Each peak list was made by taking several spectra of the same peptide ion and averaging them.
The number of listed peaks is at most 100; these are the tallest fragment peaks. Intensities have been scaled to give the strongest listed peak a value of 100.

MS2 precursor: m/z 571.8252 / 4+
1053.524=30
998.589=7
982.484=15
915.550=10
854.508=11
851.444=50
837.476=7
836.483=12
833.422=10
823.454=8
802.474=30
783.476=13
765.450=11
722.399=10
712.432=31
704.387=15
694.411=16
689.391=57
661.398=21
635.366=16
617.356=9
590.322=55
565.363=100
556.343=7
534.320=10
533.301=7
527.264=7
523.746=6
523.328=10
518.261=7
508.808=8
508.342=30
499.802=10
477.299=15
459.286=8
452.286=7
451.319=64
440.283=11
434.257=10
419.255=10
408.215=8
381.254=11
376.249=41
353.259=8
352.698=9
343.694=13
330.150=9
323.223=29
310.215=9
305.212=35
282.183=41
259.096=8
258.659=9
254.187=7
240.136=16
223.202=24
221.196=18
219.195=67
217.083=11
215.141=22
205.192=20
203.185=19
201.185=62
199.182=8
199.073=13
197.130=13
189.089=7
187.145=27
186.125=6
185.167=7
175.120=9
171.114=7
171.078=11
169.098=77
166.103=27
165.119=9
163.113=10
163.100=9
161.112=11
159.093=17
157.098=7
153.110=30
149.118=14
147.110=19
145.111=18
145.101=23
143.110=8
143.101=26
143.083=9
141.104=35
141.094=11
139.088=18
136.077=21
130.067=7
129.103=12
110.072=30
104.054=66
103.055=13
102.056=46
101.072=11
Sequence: (itraq8)-NGGGVILTITSMAAENK(itraq8)
P(correct): 0.99
Mods: an iTRAQ 8-plex tag on the N-terminus and an iTRAQ 8-plex tag on K17
Theoretical neutral mass: 2283.2718 Da
Bond coverage: 11 of 16
Organism: Escherichia coli
Residues whose order the peaks leave open: T8-M12
Fragment matches:
ion	m/z
Imm-E	102.056
Imm-M	104.054
intact tag	305.212
b1	419.255
y1	451.319
b3	533.301
y2	565.363
b4	590.322
a5	661.398
b5	689.391
y3	694.411
y4	765.450
b6	802.474
y5	836.483
y5 isotope	837.476
b7	915.550
b8-H2O	998.589

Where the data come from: The sample was obtained from Escherichia coli. The experiment used HCD for fragmentation.